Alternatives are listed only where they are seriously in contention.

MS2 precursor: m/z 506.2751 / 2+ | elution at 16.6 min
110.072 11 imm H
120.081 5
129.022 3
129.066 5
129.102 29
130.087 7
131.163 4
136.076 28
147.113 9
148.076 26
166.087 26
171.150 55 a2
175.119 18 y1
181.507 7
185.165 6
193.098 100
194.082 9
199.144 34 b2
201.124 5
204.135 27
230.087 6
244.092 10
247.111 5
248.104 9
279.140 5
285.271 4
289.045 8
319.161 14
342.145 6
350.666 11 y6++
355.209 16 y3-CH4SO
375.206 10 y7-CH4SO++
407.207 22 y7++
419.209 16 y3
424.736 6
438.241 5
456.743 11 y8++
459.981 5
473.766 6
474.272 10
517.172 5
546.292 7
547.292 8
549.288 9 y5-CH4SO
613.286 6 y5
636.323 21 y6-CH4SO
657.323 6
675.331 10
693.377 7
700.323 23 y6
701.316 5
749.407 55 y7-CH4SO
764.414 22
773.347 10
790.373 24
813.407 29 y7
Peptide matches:
1) VVLSGHPM[+15.9949]R | 99%
PTMs: oxidation on M8 | Precursor mass error: +2.5 ppm | Explained intensity: 41% | Cleavages seen: 6 of 8 | Organism: Drosophila melanogaster | Stretches of unproven order: G5-H6, P7-M8

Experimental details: The sample comes from Drosophila melanogaster. Conditions of this sample: strain: Schneider 2 (S2) cells; material: cultured cells; medium: Sf-900II serum-free medium. Protein digestion was performed with trypsin.